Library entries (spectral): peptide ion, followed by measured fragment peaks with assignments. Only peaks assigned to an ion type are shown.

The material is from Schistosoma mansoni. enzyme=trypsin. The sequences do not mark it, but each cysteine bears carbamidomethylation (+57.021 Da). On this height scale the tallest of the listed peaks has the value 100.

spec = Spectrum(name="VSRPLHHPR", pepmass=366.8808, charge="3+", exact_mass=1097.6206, moz=np.array([110.071,112.087,157.108,158.092,159.112,175.118,235.118,244.140,254.160,255.144,272.171,275.124,315.212,343.208,348.200,392.202,409.229,440.261,485.263,525.350,546.289,553.347,659.372,662.409,690.403,756.425,895.496,982.535,999.556]), intensity=np.array([100,5,2,3,7,27,4,4,2,8,43,2,1,10,1,2,30,2,1,23,10,13,2,23,12,15,2,4,27]), annotation=["immonium H","immonium R-17","y(1)-18","y(1)-17","a(2)","y(1)","int. HP","int. SR","y(2)-18","y(2)-17","y(2)","int. HH","a(3)","b(3)","int. PLH","y(3)-17","y(3)","b(4)","int. PLHH","a(5)","y(4)","b(5)","y(5)","a(6)","b(6)","y(6)","y(7)-17","y(8)-17","y(8)"])
Probability correct: 99%

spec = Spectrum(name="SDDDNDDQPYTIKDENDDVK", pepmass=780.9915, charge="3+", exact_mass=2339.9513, moz=np.array([175.072,185.055,203.066,246.181,318.093,343.199,344.159,345.103,362.170,389.183,590.279,718.857,834.343,962.443,1075.521,1176.573,1339.634,1436.682,1437.695,1547.724]), intensity=np.array([35,28,72,65,22,20,18,26,19,18,19,37,94,100,34,61,17,44,44,40]), annotation=["a(2)","b(2)-18","b(2)","y(2)","b(3)","y(3)-18","int. PYT-18","int. DDN","int. PYT","int. QPY","y(5)","y(12)^2","y(7)","y(8)","y(9)","y(10)","y(11)","y(12)","y(12) isotope","y(13)-17"])
Probability correct: 99%

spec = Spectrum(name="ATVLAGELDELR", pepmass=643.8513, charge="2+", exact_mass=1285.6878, moz=np.array([102.055,145.097,155.081,157.133,173.092,173.128,175.119,185.128,185.165,187.071,201.123,213.159,229.118,244.165,245.075,254.149,258.108,271.176,272.159,284.196,288.203,358.160,367.233,371.192,385.244,417.244,515.244,532.272,774.396,813.403,831.422,902.457,1015.541,1114.612]), intensity=np.array([4,9,15,6,17,8,27,8,14,6,13,10,3,3,4,69,4,4,14,3,26,5,4,3,6,26,3,7,9,5,85,100,48,10]), annotation=["immonium E","a(2)","b(2)-18","int. LA-28","b(2)","int. TV-28","y(1)","int. LA","int. VL-28","int. GE","int. TV","int. VL","int. LD","a(3)","int. DE","b(3)-18","int. AGE","y(2)-17","b(3)","int. VLA","y(2)","int. ELD","b(4)-18","int. LAGE","b(4)","y(3)","y(4)-17","y(4)","y(6)","y(7)-18","y(7)","y(8)","y(9)","y(10)"])
Probability correct: 99%